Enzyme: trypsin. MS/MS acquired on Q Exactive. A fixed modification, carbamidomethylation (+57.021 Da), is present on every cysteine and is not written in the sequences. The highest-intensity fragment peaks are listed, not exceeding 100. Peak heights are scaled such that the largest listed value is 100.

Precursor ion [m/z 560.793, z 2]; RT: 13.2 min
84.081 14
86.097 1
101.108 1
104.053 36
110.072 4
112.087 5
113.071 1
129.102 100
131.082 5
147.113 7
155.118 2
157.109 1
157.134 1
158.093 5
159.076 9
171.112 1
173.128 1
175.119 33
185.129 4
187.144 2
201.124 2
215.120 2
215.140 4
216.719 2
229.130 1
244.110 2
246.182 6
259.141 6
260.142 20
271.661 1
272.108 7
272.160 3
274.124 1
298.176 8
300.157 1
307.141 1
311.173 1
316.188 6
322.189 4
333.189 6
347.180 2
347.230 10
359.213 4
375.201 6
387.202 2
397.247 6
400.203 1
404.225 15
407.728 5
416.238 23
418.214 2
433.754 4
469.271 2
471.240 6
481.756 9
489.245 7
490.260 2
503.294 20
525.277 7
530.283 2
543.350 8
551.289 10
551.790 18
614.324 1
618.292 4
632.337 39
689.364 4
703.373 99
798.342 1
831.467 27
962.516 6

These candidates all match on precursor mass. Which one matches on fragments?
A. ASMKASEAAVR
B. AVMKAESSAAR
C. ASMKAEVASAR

C fits best.

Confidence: high, 99%
Identified fragments: 84.081 = imm K-NH3, 101.108 = imm K, 104.053 = imm M, 112.087 = imm R-NH3, 131.082 = a(2), 157.109 = y(1)-H2O, 158.093 = y(1)-NH3, 159.076 = b(2), 171.112 = internal VA, 175.119 = y(1), 229.130 = y(2)-NH3, 260.142 = internal MK, 272.108 = b(3)-H2O, 300.157 = internal AEV, 333.189 = y(3), 387.202 = y(4)-NH3, 400.203 = b(4)-H2O, 404.225 = y(4), 407.728 = y(8)-NH3++, 416.238 = y(8)++, 418.214 = b(4), 471.240 = b(5)-H2O, 481.756 = y(9)++, 489.245 = b(5), 503.294 = y(5), 525.277 = y(10)++, 551.790 = parent-H2O++, 614.324 = y(6)-H2O, 618.292 = b(6), 632.337 = y(6), 703.373 = y(7), 831.467 = y(8), 962.516 = y(9)